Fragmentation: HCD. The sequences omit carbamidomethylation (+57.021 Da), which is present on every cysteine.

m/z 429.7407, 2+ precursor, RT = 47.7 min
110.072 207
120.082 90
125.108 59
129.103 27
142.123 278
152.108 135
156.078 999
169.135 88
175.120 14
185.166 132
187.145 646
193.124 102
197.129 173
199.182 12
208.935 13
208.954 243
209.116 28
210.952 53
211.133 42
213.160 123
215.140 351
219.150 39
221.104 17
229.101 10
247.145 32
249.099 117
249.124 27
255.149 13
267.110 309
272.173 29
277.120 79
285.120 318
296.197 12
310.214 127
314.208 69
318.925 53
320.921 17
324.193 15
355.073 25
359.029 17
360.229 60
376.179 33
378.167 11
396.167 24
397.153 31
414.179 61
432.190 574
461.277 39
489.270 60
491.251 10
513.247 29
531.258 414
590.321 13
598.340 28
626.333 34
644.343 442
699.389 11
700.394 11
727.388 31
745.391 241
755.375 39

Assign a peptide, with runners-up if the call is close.
LTLVFEH, confident, 99%

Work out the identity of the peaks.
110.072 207 Imm-H
120.082 90 Imm-F
125.108 59 none
129.103 27 none
142.123 278 none
152.108 135 none
156.078 999 y1+
169.135 88 none
175.120 14 none
185.166 132 int. LV-CO
187.145 646 a2+
193.124 102 none
197.129 173 b2-H2O+
199.182 12 none
208.935 13 none
208.954 243 none
209.116 28 none
210.952 53 none
211.133 42 none
213.160 123 int. LV
215.140 351 b2+
219.150 39 int. VF-CO
221.104 17 none
229.101 10 none
247.145 32 int. VF
249.099 117 none
249.124 27 int. FE-CO
255.149 13 none
267.110 309 y2-H2O+
272.173 29 none
277.120 79 int. FE
285.120 318 y2+
296.197 12 int. TLV-H2O
310.214 127 b3-H2O+
314.208 69 int. TLV
318.925 53 none
320.921 17 none
324.193 15 none
355.073 25 none
359.029 17 none
360.229 60 int. LVF
376.179 33 none
378.167 11 none
396.167 24 none
397.153 31 none
414.179 61 y3-H2O+
432.190 574 y3+
461.277 39 int. TLVF
489.270 60 int. LVFE
491.251 10 none
513.247 29 y4-H2O+
531.258 414 y4+
590.321 13 none
598.340 28 none
626.333 34 y5-H2O+
644.343 442 y5+
699.389 11 none
700.394 11 none
727.388 31 y6-H2O+
745.391 241 y6+
755.375 39 none